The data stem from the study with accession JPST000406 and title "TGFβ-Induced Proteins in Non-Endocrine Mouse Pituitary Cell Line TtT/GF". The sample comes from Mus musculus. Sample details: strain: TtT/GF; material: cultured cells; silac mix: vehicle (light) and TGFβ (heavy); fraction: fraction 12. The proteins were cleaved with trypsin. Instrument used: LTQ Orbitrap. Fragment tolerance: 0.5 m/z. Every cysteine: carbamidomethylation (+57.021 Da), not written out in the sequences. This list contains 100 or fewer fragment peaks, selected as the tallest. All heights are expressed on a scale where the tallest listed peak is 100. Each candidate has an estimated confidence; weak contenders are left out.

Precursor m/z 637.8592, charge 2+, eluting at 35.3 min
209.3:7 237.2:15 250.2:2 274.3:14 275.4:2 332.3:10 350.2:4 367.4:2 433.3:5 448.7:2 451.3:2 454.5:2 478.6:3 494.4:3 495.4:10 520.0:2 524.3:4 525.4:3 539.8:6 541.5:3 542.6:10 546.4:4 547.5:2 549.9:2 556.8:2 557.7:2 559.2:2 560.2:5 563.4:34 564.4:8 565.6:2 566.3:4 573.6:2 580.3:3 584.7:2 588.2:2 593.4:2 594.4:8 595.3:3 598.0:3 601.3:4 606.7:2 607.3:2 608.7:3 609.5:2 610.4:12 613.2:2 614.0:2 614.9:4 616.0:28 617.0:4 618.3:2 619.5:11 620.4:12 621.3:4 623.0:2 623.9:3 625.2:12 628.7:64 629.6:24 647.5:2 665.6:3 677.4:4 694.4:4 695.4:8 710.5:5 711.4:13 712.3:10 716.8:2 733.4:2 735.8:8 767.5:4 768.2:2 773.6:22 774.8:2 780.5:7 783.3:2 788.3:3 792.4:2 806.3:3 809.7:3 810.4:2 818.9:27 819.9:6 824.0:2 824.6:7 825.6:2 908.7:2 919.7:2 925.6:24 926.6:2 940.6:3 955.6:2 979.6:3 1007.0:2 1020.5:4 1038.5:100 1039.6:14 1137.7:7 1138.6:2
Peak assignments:
  1038.5 y9
  628.7 prec-H2O²⁺
  925.6 y8
  237.2 b2
  1039.6 y9 iso1
  711.4 y6
  610.4 y5
  495.4 y4
  332.3 b3-H2O
  209.3 a2
  824.6 y7
  1137.7 y10
  780.5 b7
  433.3 b4-H2O
  694.4 y6-NH3
  1020.5 y9-H2O
  546.4 b5-H2O
  979.6 a9
  593.4 y5-NH3
  1138.6 y10 iso1
  825.6 y7 iso1
  926.6 y8 iso1
First choice: HVLTLTDQVSR[Label:13C(6)] (99%)
Mass error: -3.7 ppm
Bond coverage: 7 of 10
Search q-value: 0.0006
Protein match: Integrin beta-3 (Itgb3, O54890)
Position in protein: 217-227
Taxon: Mus musculus
Precursor neutral mass: 1273.704 Da